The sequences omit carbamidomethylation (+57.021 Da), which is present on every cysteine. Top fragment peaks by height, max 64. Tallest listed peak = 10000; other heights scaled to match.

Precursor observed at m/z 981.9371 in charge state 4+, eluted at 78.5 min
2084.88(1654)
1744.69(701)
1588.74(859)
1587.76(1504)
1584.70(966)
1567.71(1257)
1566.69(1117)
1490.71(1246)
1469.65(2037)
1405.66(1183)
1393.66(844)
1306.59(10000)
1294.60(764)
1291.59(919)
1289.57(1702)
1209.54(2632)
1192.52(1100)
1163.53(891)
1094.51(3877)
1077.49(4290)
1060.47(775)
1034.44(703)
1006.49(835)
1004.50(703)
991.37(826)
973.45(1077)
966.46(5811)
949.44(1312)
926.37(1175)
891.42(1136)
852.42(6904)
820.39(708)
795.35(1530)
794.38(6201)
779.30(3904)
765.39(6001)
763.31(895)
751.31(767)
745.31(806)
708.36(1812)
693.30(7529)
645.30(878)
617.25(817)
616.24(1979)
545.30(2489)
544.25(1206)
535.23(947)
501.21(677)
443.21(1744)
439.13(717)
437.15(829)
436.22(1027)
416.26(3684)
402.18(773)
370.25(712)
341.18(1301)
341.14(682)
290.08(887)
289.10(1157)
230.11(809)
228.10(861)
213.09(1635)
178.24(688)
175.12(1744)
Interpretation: LKQEYNNLCQLCEFPDKCDYPDQNSGYEGALR [90%]
Mods: only the fixed ones | Calculated monoisotopic mass: 3923.7189 Da | Error: +0.1 ppm | Cleavages seen: 17 of 31 | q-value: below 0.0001 | Protein: Transferrin-like domain-containing protein (g.39930, A0A1B6GMU1) | Position in protein: 15-46 | Neutral mass: 3923.719 Da | Residues the ladder does not order: L1-Q3, E4-C9, L11-F14, P15-K17, G29-L31
Assigned peaks:
1306.59 → y12
852.42 → y8
765.39 → y7
966.46 → y9
1077.49 → y10-NH3
779.30 → int. PDKCDY
1094.51 → y10
416.26 → y4
1209.54 → y11
545.30 → y5
1469.65 → y13
616.24 → int. PDKCD
708.36 → y6
175.12 → y1
1289.57 → y12-NH3
2084.88 → y18
213.09 → int. PD
949.44 → y9-NH3
341.18 → int. PDK
289.10 → int. CQ
1566.69 → y14-H2O
1192.52 → y11-NH3
1584.70 → y14
1291.59 → b10
1163.53 → b9
290.08 → int. CE
645.30 → y12-NH3^2+
437.15 → int. CEF
402.18 → int. LCQ
439.13 → int. CDY
370.25 → b3
1034.44 → y18-NH3^2+
1744.69 → y15
341.14 → int. PDQ
501.21 → int. PDKC

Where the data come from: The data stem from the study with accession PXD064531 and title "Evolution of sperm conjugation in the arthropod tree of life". The sample: organism: Cuerna striata; material: spermatostyles (pooled from several males); extract: SDS-PAGE gel slice, in-gel tryptic digest; fraction: gel slice 3. Cleavage enzyme: trypsin. Acquisition was done on Orbitrap Fusion Lumos.